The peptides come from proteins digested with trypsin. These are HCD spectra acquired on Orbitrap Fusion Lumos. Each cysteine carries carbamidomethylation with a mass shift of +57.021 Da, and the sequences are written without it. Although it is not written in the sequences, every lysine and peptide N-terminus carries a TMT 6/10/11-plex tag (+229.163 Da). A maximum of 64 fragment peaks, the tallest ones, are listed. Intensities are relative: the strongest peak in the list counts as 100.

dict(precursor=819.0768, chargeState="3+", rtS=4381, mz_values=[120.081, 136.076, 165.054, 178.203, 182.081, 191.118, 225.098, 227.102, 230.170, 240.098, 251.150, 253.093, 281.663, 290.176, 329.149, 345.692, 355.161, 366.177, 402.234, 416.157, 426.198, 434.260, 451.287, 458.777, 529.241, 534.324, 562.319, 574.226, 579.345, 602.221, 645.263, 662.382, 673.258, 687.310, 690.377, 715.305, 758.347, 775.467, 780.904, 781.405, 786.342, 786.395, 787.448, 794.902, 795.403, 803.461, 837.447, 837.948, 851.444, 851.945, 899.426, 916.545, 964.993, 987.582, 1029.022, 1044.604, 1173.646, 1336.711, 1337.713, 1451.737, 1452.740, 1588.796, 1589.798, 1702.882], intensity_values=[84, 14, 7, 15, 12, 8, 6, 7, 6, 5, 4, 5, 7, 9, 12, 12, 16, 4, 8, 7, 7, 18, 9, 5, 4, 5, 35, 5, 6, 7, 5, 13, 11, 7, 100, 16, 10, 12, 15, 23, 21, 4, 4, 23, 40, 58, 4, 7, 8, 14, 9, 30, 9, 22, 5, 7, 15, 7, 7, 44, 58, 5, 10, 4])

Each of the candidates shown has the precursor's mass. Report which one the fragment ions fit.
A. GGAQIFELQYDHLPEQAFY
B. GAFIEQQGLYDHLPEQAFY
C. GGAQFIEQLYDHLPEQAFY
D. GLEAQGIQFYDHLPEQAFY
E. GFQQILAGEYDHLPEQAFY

E, i.e. GFQQILAGEYDHLPEQAFY. Matched b and y fragment ions: 9 for A, 8 for B, 10 for C, 8 for D and 15 for E.

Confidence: 0.99
Matched peaks: 120.081 [F immonium]; 136.076 [Y immonium]; 182.081 [y1]; 225.098 [int. DH-CO]; 227.102 [int. PE]; 230.170 [whole tag]; 251.150 [int. HL]; 253.093 [int. DH]; 329.149 [y2]; 355.161 [int. PEQ]; 366.177 [int. DHL]; 416.157 [int. YDH]; 426.198 [int. PEQA]; 434.260 [b2]; 529.241 [int. YDHL]; 534.324 [a3]; 562.319 [b3]; 662.382 [a4]; 690.377 [b4]; 775.467 [a5]; 786.395 [b12-NH3++]; 794.902 [b12++]; 795.403 [b12++ M+1]; 803.461 [b5]; 851.444 [b13++]; 851.945 [b13++ M+1]; 916.545 [b6]; 987.582 [b7]; 1044.604 [b8]; 1173.646 [b9]; 1336.711 [b10]; 1337.713 [b10 M+1]; 1451.737 [b11]; 1452.740 [b11 M+1]; 1588.796 [b12]